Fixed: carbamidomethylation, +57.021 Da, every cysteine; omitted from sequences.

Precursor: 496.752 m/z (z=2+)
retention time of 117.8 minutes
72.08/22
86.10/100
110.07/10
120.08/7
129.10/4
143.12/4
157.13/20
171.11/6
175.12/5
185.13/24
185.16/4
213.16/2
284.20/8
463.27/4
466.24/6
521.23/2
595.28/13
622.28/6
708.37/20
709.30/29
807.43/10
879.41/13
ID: LGISTWCR
How sure: 0.99
Other possibilities: -
Modified residues: only the fixed ones
Formula: C43H69N13O12S
Calculated monoisotopic mass: 991.4909 Da
Bond coverage: 6 of 7
Source protein: ProQ/FinO domain-containing protein (PP_2182, Q88KV7)
Position in protein: 93-100
Precursor neutral mass: 991.489 Da
Ions assigned:
72.08/22 ?
86.10/100 immonium L/I
110.07/10 ?
120.08/7 ?
129.10/4 ?
143.12/4 a2
157.13/20 ?
171.11/6 b2
175.12/5 y1
185.13/24 ?
185.16/4 ?
213.16/2 ?
284.20/8 b3
463.27/4 ?
466.24/6 ?
521.23/2 y3
595.28/13 ?
622.28/6 y4
708.37/20 ?
709.30/29 y5
807.43/10 ?
879.41/13 y7
Probable co-eluting peptide: ALVLEYAGR/2 at m/z 496.28, with b2 185.13, y4 466.24, y5 595.28, y6 708.37, y7 807.43

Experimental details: Biological source: Pseudomonas putida KT2440. Experimental condition: strain: PaW85 (KT2440 isogenic); material: whole cells; genotype: rluA deletion; medium: M9 glucose + casamino acids; time: mid-log phase. Enzyme used for proteolysis: trypsin. Measurements were performed with LTQ Orbitrap XL as the instrument.